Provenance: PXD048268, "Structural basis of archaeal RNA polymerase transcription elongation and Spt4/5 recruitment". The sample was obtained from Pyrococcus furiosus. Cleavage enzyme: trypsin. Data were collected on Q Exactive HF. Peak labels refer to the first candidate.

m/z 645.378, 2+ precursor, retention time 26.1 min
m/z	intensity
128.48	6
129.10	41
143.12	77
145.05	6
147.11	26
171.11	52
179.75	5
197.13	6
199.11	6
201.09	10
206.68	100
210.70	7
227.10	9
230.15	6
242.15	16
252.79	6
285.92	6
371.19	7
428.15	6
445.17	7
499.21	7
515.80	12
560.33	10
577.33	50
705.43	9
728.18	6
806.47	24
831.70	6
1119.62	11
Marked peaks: 147.11 y1, 577.33 y5, 705.43 y6, 806.47 y7, 560.33 y10++, 171.11 b2, 242.15 b3, 371.19 b4, 129.10 y1-H2O, 515.80 y9-H2O++, 143.12 a2, 201.09 int. AE, 230.15 int. TK
Hits: {"AVAELTKPYGIK": "99%"}
PTMs: none | Molecular formula: C60H100N14O17 | Monoisotopic mass: 1288.7391 Da | Matched intensity: 63% | Bonds covered: 7 of 11 | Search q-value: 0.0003 | Measured neutral mass: 1288.741 Da | Order taken from the database: A1-V2, P8-I11